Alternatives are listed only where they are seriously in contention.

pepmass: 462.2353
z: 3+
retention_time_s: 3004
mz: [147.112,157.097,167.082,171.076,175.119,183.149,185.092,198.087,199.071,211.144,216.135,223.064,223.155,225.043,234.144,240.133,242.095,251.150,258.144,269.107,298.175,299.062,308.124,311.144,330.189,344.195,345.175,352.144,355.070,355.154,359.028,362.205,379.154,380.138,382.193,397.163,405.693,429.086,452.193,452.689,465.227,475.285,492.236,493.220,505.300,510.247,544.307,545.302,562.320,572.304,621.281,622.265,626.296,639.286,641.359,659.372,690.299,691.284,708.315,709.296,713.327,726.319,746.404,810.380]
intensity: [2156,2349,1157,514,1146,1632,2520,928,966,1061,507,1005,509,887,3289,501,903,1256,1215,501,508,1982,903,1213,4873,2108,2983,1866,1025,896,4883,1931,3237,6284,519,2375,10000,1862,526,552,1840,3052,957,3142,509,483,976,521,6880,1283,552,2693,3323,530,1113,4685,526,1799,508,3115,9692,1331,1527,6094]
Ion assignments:
147.112 y1
157.097 internal SP-CO
167.082 internal SP-H2O
185.092 internal SP
216.135 y2-H2O
223.155 internal HL-CO
234.144 y2
242.095 b2-H2O
251.150 internal HL
269.107 internal MH
298.175 internal PSL
311.144 b5-H2O 2+
330.189 y6 2+
344.195 y3-H2O
345.175 y3-NH3
355.154 b6-NH3 2+
362.205 y3
379.154 b3-H2O
380.138 b3-NH3
397.163 b3
475.285 y4
492.236 b4-H2O
493.220 b4-NH3
510.247 b4
544.307 y5-H2O
562.320 y5
621.281 b5-H2O
622.265 b5-NH3
639.286 b5
641.359 y6-H2O
659.372 y6
708.315 b6-H2O
709.296 b6-NH3
726.319 b6
746.404 y7
Potential peptides:
1) QMHLESPSLQSK	0.99
Modifications: none
Calculated monoisotopic mass: 1383.6816 Da
Matched intensity: 55%
Cleavages seen: 9 of 11
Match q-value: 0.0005
Species: Rattus norvegicus
Observed mass: 1383.684 Da
Residues the ladder does not order: Q1-H3

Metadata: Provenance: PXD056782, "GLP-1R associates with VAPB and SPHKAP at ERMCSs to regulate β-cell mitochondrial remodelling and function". Sample source (organism): Rattus norvegicus. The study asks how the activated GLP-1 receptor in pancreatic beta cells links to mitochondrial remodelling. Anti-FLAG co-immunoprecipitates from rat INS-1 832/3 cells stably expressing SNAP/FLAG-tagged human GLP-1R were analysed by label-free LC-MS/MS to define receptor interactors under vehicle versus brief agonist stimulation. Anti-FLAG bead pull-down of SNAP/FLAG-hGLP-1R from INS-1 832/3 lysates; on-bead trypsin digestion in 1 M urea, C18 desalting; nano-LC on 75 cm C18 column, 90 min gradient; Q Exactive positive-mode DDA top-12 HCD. Recorded for this sample: material: beta cell line (insulinoma cells); extract: anti-FLAG co-immunoprecipitate, on-bead tryptic digest. The protein sample was treated with trypsin for digestion. The fragmentation method was HCD, and the measurements were made on Q Exactive.